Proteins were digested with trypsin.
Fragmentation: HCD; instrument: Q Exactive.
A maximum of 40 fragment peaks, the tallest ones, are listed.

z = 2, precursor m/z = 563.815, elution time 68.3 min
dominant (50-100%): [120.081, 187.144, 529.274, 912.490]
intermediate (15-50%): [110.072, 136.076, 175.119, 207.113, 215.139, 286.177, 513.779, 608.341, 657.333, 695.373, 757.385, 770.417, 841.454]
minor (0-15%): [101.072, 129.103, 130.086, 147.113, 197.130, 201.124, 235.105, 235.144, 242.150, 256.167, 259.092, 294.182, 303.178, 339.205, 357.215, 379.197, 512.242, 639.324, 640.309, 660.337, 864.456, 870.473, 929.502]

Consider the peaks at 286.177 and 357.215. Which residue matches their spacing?
They sit 71.038 apart, and that matches alanine (A) (residue mass 71.037).

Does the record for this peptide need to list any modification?
No, nothing to report.

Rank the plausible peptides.
1) TLAALQPEQR: near certain

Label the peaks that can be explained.
101.072 immonium Q
175.119 y1
187.144 a2
197.130 b2-18
215.139 b2
242.150 int LQ
256.167 int LAA
286.177 b3
303.178 y2
339.205 b4-18
357.215 b4
512.242 y4-17
529.274 y4
639.324 y5-18
640.309 y5-17
657.333 y5
770.417 y6
841.454 y7
912.490 y8

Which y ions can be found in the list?
y1, y2, y4, y5, y6, y7 and y8.